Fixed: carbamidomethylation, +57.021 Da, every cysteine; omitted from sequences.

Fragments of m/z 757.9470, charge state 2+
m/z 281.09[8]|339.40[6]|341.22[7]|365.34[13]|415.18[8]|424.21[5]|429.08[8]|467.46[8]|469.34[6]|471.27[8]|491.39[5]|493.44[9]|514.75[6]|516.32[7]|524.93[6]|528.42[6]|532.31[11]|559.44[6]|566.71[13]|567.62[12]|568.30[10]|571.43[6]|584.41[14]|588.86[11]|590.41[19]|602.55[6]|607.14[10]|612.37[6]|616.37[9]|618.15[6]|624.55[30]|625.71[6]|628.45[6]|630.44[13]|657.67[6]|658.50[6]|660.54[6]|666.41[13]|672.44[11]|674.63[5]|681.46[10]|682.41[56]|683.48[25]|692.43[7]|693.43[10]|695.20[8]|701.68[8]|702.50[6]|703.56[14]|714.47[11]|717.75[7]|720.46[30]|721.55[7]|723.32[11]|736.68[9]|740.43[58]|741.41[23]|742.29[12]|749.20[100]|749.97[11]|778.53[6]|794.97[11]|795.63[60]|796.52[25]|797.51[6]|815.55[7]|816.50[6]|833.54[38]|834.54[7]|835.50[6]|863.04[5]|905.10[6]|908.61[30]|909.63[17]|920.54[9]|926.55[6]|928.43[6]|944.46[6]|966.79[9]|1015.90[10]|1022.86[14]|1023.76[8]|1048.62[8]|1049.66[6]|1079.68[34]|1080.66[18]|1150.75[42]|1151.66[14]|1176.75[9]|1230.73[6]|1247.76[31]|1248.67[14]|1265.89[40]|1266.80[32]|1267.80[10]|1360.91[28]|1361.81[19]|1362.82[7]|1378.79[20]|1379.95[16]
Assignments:
339.40	y3
365.34	b3
467.46	y4
493.44	b5
588.86	b11++
590.41	b6-NH3
624.55	b12++ or y12-H2O++
682.41	y6
683.48	y6 13C
692.43	a7
720.46	b7
721.55	b7 13C
749.20	prec-H2O++
778.53	y7-NH3
795.63	y7
796.52	y7 13C
815.55	b8-H2O
833.54	b8
834.54	b8 13C
908.61	y8
909.63	y8 13C
920.54	b9
1048.62	b10
1049.66	b10 13C
1079.68	y10
1080.66	y10 13C
1150.75	y11
1151.66	y11 13C
1176.75	b11
1230.73	b12-NH3
1247.76	b12
1265.89	y12
1266.80	y12 13C
1360.91	b13
1378.79	y13
1379.95	y13 13C
Proposed peptide: K[+8.0142]LDAGNIISQQAIK[+8.0142]
Confidence: very high, 99%
Mods: a heavy SILAC label on K1 and a heavy SILAC label on K14; Chemical formula: C53[13C]12H115N15[15N]4O21; Monoisotopic mass: 1513.8799 Da; Precursor mass error: -0.3 ppm; Intensity explained: 58%; Cleavages seen: 13 of 13; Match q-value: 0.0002; Protein's organism: Staphylococcus aureus; Observed mass: 1513.879 Da; Stretches of unproven order: none

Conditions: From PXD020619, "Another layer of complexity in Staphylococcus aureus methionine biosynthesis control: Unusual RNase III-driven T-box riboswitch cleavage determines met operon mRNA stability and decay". Sample: Staphylococcus aureus subsp. aureus str. Newman. enzyme=trypsin. MS/MS fragmentation: CID. Fragment masses are of low resolution, good to about 0.5 m/z.